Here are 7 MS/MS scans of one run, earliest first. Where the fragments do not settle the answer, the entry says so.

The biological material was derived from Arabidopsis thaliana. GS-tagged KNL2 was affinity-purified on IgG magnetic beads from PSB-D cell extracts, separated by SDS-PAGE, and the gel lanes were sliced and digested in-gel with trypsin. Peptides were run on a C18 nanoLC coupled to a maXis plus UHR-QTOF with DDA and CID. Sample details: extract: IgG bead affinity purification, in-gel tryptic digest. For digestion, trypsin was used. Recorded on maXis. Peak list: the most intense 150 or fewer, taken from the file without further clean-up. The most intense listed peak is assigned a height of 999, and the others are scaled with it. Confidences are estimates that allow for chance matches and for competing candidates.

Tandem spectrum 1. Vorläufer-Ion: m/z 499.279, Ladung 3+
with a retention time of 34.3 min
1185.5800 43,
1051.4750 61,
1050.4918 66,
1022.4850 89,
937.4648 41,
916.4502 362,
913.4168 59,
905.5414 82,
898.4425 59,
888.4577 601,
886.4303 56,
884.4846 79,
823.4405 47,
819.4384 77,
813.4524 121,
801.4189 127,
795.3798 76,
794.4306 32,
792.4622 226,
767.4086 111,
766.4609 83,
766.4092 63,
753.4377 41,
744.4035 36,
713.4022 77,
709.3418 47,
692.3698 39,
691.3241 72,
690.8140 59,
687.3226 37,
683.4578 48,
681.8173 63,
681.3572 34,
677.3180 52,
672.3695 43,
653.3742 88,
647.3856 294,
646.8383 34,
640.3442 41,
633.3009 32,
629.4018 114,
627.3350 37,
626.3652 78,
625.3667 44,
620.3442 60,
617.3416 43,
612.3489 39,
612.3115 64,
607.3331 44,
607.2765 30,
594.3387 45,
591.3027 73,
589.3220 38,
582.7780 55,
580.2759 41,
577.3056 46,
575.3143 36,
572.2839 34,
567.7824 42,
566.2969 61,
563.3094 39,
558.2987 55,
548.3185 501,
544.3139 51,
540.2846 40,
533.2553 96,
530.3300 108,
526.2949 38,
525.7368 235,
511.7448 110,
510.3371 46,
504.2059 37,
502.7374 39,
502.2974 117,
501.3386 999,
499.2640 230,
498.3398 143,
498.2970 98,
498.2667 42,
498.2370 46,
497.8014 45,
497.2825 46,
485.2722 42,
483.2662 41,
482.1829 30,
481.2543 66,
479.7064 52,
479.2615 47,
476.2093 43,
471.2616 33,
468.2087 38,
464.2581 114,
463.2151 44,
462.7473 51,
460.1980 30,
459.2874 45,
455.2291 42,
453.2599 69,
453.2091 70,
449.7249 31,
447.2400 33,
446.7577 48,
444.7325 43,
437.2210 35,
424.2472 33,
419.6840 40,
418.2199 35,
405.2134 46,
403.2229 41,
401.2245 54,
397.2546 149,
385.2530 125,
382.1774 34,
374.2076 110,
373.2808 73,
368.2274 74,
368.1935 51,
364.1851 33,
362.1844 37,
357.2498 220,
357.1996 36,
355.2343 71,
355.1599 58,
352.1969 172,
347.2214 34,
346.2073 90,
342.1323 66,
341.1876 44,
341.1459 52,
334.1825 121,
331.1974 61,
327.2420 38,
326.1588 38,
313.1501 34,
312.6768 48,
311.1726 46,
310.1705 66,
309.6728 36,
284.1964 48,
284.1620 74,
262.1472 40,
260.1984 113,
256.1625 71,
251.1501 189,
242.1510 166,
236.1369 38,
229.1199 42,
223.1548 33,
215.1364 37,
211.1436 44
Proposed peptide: IHTFIATSDIHLK - highly likely
Peak annotations:
223.1548  a2
251.1501  b2
260.1984  y2
334.1825  b3-H2O
352.1969  b3
397.2546  y3
481.2543  b4-H2O
510.3371  y4
594.3387  b5-H2O
612.3489  b5
625.3667  y5
813.4524  y7
884.4846  y8

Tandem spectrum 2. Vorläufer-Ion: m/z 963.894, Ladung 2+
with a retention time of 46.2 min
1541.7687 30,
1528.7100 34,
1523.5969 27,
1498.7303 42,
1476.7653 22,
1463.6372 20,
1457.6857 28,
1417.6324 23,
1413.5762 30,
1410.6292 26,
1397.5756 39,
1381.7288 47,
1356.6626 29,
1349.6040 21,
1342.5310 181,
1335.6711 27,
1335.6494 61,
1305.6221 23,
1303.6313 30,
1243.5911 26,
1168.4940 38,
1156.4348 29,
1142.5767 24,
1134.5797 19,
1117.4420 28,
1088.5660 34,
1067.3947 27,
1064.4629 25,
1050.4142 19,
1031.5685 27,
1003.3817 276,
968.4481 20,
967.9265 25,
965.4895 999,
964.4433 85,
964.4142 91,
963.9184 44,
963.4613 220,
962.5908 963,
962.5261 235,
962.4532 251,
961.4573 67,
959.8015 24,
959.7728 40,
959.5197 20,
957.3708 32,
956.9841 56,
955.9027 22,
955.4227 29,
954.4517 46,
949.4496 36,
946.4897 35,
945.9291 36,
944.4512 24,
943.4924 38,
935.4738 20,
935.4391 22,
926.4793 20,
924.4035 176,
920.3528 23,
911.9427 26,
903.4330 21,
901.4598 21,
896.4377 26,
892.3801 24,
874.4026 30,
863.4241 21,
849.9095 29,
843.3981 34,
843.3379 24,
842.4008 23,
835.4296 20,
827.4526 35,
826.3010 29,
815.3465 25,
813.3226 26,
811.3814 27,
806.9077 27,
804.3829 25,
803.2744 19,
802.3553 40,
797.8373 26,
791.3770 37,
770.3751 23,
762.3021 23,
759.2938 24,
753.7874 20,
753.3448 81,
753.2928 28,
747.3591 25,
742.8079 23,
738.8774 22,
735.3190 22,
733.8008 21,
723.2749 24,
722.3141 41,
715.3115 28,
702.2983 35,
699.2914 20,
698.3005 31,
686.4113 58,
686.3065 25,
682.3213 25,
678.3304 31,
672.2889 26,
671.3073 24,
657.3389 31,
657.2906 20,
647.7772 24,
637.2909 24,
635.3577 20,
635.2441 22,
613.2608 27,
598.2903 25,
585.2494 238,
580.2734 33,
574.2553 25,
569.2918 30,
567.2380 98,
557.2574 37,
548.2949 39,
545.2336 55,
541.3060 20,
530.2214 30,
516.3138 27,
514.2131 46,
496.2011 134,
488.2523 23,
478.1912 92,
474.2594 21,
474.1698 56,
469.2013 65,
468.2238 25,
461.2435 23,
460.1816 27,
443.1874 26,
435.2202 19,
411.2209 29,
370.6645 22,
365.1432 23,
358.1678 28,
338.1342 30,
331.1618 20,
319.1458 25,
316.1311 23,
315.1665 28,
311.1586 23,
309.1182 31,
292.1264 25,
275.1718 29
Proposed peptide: EPESAAPAGNPM(+15.99)DNSGYGF - highly likely
Peak annotations:
338.1342  b3-H2O
365.1432  internal-SGYG
443.1874  y4
496.2011  b5-H2O
514.2131  b5
530.2214  y5
557.2574  a6
567.2380  b6-H2O
585.2494  b6
735.3190  b8-H2O
753.3448  b8
759.2938  y7
924.4035  b10
1003.3817  y9
1117.4420  y10
1156.4348  y11-H2O
1168.4940  b12
1342.5310  y13
1397.5756  b14
1413.5762  y14
1523.5969  b16-H2O

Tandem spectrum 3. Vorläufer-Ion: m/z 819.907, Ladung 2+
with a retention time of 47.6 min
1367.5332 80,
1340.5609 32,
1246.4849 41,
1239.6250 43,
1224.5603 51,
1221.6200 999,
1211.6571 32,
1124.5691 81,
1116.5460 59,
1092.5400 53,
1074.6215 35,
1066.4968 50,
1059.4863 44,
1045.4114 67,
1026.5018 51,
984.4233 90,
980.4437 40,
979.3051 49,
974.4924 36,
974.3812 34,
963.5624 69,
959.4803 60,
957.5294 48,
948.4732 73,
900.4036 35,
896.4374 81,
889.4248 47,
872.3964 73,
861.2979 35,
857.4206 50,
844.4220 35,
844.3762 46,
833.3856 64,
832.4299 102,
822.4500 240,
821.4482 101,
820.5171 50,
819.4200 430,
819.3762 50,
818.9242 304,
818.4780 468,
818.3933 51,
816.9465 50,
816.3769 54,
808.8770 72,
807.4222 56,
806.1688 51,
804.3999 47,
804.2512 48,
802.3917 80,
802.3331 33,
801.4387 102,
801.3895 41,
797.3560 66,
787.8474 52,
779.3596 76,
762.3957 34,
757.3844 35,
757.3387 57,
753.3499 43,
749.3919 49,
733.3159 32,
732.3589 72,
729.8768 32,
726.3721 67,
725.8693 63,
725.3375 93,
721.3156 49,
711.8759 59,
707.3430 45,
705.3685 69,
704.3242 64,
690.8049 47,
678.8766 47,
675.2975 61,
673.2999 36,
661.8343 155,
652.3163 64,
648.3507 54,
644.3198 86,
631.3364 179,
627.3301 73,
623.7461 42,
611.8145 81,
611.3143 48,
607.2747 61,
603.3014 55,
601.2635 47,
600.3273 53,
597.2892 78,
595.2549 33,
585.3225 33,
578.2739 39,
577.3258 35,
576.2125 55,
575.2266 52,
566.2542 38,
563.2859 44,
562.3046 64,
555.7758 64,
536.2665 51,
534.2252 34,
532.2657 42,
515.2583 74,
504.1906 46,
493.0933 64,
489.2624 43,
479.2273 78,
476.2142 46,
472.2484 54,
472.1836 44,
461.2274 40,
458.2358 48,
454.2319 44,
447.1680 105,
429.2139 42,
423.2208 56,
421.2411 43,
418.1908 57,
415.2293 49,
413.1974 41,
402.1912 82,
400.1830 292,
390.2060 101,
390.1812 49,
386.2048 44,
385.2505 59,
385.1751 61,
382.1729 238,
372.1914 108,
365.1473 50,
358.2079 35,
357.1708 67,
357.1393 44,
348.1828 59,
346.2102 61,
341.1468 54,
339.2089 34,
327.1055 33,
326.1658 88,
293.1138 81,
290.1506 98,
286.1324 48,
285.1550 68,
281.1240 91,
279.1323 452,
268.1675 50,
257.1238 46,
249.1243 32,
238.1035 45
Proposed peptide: GASTTPVEFTQMIEK - highly likely
Peak annotations:
400.1830  b5-H2O
418.1908  b5
611.3143  y10²⁺
648.3507  y5
661.8343  y11²⁺
725.3375  b8-H2O
732.3589  y6-NH3
749.3919  y6
896.4374  y7
1124.5691  y9
1221.6200  y10

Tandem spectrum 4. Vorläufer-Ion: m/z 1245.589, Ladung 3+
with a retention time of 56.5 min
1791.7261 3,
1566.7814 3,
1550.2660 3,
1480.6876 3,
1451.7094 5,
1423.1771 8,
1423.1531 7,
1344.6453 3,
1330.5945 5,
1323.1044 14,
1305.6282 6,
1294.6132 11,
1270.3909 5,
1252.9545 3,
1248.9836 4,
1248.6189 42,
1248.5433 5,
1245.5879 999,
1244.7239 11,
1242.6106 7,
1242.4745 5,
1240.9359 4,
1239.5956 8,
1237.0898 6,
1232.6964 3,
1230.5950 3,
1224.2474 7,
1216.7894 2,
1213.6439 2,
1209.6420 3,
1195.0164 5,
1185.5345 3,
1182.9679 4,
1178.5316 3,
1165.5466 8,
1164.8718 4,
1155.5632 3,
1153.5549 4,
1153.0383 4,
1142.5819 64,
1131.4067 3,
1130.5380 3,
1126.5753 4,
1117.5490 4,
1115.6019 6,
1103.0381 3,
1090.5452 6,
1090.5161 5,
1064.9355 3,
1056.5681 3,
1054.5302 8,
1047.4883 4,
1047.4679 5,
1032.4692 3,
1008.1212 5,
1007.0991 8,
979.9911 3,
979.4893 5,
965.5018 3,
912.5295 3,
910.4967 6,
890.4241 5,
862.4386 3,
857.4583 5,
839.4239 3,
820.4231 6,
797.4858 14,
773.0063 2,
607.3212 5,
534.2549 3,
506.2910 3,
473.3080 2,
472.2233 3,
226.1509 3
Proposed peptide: LESGFNELSISSGGGGGYGSGSGFGM(+15.99)ISDVDPINTKPK - about even
Peak annotations:
473.3080  y4
506.2910  y9²⁺
534.2549  b5
607.3212  y11²⁺
797.4858  y7
839.4239  y15²⁺
890.4241  b8
912.5295  y8
1090.5452  b10
1164.8718  y36³⁺
1213.6439  y11
1224.2474  parent-CH4SO³⁺
1239.5956  parent-H2O³⁺
1245.5879  parent³⁺
1323.1044  y28²⁺
1423.1771  y30²⁺

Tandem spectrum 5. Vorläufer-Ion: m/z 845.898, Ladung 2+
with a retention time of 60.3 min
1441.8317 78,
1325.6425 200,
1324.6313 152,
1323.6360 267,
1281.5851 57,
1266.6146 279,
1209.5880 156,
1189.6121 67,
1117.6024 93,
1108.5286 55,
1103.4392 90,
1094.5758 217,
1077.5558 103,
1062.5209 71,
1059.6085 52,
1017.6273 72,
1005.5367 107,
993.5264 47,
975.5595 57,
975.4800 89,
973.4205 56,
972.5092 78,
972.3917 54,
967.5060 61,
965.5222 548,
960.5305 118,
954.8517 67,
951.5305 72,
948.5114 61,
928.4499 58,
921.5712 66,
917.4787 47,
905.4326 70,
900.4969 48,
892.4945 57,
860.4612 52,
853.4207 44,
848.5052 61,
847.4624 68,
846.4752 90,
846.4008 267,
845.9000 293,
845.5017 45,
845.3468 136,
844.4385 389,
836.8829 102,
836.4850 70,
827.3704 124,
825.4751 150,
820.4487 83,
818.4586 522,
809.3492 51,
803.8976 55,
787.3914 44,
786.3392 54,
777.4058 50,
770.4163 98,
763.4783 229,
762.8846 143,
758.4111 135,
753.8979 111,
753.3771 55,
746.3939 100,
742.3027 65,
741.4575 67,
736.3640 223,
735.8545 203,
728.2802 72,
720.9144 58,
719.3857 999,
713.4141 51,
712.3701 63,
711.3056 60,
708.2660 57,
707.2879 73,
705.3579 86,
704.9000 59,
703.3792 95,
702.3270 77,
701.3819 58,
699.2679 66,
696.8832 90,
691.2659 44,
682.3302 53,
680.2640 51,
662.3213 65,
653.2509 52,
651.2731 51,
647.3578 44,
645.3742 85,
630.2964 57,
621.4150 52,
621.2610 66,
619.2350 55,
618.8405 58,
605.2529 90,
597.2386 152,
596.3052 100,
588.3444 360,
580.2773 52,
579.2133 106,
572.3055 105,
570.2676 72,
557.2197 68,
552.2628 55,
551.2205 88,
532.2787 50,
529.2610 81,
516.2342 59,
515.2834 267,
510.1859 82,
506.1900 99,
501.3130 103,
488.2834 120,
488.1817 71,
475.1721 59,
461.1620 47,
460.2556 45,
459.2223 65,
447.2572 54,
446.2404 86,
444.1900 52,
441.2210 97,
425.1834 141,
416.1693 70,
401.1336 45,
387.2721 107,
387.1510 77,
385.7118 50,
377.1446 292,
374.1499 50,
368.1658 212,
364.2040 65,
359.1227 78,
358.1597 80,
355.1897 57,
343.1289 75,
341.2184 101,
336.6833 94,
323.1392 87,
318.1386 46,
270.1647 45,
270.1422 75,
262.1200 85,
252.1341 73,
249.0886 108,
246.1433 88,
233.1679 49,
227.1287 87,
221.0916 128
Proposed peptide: YGFGGDEFVMSNLVR - almost certain
Peak annotations:
221.0916  b2
262.1200  internal-GFG
368.1658  b3
377.1446  internal-FGGD
387.2721  y3
425.1834  b4
501.3130  y4
579.2133  b6-H2O
588.3444  y5
597.2386  b6
662.3213  y12²⁺
701.3819  y6-H2O
708.2660  b7-H2O
719.3857  y6
735.8545  y13²⁺
818.4586  y7
836.8829  parent-H2O²⁺
845.9000  parent²⁺
846.4008  parent²⁺ isotope
948.5114  y8-NH3
965.5222  y8
1077.5558  y9-NH3
1094.5758  y9
1103.4392  b10
1209.5880  y10
1266.6146  y11
1323.6360  y12
1324.6313  y12 isotope
1325.6425  y12 2nd isotope

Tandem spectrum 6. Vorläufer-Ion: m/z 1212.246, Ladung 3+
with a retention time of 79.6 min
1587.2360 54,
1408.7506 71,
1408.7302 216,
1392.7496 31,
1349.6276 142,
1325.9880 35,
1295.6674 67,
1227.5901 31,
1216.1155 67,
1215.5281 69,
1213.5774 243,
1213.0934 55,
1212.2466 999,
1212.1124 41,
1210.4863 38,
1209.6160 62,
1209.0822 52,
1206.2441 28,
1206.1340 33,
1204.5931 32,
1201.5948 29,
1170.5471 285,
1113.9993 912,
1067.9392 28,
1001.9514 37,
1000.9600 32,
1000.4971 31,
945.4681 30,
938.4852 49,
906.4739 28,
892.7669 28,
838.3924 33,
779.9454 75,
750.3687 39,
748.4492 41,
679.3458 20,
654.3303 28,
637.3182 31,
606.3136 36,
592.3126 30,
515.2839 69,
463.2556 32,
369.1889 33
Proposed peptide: YVSIFSAAVDELLPEPTEAFPDDDHDILMTQR - about even
Peak annotations:
463.2556  b4
592.3126  b5-H2O
679.3458  b6-H2O
750.3687  b7-H2O
938.4852  b9
1000.9600  y17²⁺
1113.9993  y19²⁺
1170.5471  y20²⁺
1206.2441  parent-H2O³⁺
1212.2466  parent³⁺
1295.6674  b12
1408.7302  b13

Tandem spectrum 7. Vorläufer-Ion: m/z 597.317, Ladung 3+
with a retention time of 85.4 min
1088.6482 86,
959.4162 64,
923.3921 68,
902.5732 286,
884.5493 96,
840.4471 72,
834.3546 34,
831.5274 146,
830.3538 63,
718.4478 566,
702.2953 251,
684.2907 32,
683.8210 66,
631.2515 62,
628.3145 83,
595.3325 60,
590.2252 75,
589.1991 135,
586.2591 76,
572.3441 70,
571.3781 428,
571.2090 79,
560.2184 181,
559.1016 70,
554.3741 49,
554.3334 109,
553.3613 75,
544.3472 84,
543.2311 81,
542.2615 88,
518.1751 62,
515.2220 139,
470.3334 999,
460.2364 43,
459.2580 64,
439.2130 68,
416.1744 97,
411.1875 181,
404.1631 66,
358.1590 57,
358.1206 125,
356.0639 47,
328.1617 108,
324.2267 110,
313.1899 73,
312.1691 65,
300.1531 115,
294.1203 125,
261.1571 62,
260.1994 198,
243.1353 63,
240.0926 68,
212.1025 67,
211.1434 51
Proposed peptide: SDELDAAWALFTPLLK - almost certain
Peak annotations:
211.1434  internal-PL
243.1353  internal-EL
260.1994  y2
261.1571  internal-LF
300.1531  internal-LDA
324.2267  internal-PLL
358.1590  internal-DEL
459.2580  internal-LFTP
470.3334  y4
553.3613  y5-H2O
560.2184  b5
571.3781  y5
631.2515  b6
684.2907  b7-H2O
702.2953  b7
718.4478  y6
831.5274  y7
884.5493  y8-H2O
902.5732  y8
959.4162  b9
1088.6482  y9